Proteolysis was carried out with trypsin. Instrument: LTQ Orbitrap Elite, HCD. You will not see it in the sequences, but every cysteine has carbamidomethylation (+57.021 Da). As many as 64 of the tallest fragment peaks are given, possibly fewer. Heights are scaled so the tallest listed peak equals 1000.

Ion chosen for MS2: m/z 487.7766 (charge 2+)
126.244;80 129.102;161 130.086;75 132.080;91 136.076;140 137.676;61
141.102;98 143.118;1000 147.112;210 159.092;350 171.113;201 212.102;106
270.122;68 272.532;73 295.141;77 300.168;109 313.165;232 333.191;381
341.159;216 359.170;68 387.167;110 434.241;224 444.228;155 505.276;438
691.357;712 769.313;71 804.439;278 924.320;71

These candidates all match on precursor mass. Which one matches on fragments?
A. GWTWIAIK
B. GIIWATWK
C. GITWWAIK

B
The counts of b and y ions that match are 1 for A, 7 for B and 3 for C.

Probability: 0.99
Peak assignments: y1 +K = 147.112, y2 +W = 333.191, y3 +T = 434.241, y4 +A = 505.276, y5 +W = 691.357, y6 +I = 804.439, b2 +GI = 171.113, y1-H2O = 129.102, y1-NH3 = 130.086, a2 = 143.118, internal IW = 300.168, internal WAT-H2O = 341.159, internal WAT = 359.170, W immonium = 159.092